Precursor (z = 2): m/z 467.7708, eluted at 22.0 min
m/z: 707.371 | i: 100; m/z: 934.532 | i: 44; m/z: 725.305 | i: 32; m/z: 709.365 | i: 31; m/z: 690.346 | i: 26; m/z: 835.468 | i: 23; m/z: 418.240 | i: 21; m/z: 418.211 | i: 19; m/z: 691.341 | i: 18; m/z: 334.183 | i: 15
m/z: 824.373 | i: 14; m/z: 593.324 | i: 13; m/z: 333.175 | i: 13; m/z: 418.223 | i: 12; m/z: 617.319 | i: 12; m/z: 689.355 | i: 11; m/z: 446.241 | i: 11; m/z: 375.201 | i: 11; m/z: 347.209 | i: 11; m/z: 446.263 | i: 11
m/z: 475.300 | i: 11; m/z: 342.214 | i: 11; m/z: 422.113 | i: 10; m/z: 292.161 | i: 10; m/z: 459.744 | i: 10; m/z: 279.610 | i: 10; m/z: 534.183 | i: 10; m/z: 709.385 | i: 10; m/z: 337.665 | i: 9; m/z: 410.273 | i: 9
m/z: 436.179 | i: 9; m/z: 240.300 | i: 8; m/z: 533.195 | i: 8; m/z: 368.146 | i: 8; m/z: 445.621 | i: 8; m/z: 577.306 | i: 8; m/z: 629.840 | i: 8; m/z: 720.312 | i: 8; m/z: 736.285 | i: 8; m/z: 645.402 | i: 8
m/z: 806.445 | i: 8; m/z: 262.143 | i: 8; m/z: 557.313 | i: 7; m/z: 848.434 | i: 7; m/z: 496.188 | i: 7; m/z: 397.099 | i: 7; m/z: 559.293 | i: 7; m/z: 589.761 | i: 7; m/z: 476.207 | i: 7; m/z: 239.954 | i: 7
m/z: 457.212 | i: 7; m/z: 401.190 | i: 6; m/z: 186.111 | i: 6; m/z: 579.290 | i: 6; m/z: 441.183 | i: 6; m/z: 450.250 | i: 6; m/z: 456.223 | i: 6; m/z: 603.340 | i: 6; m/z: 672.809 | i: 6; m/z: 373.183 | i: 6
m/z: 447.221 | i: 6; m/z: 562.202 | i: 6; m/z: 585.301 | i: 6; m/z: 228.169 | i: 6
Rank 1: VKNFLADK (prob. 0.99)
Modifications: none
Precursor error: -1.4 ppm
Bond coverage: 6 of 7
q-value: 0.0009
Protein match: Glycosyltransferase involved in cell wall bisynthesis (SAMN05444388_105266, A0A1M5P7M4)
Residues: 110-117
Species: Flavobacterium johnsoniae
Residues whose order the peaks leave open: D7-K8
Labelled peaks:
* 262.143 = y2
* 333.175 = y3
* 446.263 = y4
* 593.324 = y5
* 707.371 = y6
* 835.468 = y7
* 418.240 = y7 2+
* 228.169 = b2
* 342.214 = b3
* 689.355 = y6-H2O
* 690.346 = y6-NH3
* 934.532 = precursor
* 375.201 = internal NFL
* 446.241 = internal NFLA
* 447.221 = internal FLAD

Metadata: The sample derives from Flavobacterium johnsoniae. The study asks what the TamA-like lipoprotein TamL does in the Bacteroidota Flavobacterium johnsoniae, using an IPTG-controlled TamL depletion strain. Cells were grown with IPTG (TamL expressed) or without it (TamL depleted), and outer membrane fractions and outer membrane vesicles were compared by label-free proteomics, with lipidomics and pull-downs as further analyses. Digest: trypsin. Note that the instrument was timsTOF Pro.